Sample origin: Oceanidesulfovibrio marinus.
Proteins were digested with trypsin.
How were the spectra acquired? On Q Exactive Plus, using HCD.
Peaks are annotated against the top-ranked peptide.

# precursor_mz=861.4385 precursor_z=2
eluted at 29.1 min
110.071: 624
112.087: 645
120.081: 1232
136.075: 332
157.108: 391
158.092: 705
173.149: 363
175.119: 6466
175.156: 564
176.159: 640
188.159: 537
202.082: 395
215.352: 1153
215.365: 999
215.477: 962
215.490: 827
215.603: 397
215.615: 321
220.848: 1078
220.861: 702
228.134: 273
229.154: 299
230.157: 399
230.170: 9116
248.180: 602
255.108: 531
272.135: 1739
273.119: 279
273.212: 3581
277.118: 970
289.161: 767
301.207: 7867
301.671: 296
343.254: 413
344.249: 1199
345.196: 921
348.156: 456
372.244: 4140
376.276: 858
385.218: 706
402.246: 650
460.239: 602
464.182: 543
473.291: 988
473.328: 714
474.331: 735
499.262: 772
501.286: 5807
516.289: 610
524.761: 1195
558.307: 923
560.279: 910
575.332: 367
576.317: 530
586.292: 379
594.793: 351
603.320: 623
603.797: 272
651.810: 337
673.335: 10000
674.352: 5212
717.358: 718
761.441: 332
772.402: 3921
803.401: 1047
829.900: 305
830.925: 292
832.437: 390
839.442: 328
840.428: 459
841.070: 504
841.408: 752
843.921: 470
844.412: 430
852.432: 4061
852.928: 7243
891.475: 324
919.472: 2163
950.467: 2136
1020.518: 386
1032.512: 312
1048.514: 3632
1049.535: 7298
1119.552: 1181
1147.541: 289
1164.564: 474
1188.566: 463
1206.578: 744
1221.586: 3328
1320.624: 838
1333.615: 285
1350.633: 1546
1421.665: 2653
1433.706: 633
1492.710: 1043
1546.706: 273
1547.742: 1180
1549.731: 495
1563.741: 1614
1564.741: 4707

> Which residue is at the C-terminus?
Arginine [R].

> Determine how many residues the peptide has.
It contains 14 residues.

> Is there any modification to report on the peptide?
Yes, it carries a TMT 6/10/11-plex tag on the N-terminus.

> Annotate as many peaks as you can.
175.119 = y1, 289.161 = y2, 402.246 = y3, 516.289 = y4, 603.320 = y5, 674.352 = y6, 803.401 = y7, 950.467 = y8, 1049.535 = y9, 1164.564 = y10, 1221.586 = y11, 1350.633 = y12, 1421.665 = y13, 301.207 = b1, 372.244 = b2, 501.286 = b3, 558.307 = b4, 673.335 = b5, 772.402 = b6, 919.472 = b7, 1048.514 = b8, 1119.552 = b9, 1206.578 = b10, 1320.624 = b11, 1433.706 = b12, 1547.742 = b13, 157.108 = y1-H2O, 158.092 = y1-NH3, 272.135 = y2-NH3, 385.218 = y3-NH3, 499.262 = y4-NH3, 586.292 = y5-NH3, 1032.512 = y9-NH3, 1147.541 = y10-NH3, 1188.566 = b10-H2O, 273.212 = a1, 344.249 = a2, 473.291 = a3, 891.475 = a7, 1020.518 = a8, 852.432 = p-H2O(2+), 852.928 = p-NH3(2+), 202.082 = SN internal, 228.134 = NL internal, 255.108 = ASN-H2O internal, 273.119 = ASN internal, 277.118 = FE internal, 348.156 = FEA internal, 112.087 = imm(R-NH3), 120.081 = imm(F), 230.170 = tag ion

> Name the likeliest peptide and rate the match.
[+229.1629]-AAEGDVFEASNLNR
Estimated confidence: 99%

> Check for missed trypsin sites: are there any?
No, none.

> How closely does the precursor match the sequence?
Computed m/z 861.4364, giving +2.4 ppm error.

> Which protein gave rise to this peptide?
HesA/MoeB/ThiF family protein (E8L03_06805, A0ABX6NEK3), residues 102 to 115 (shared; other genes: 1).

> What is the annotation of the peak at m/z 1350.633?
Ion: y12. m/z: 1350.633. Corresponds to the last 12 residues (EGDVFEASNLNR), charge 1+.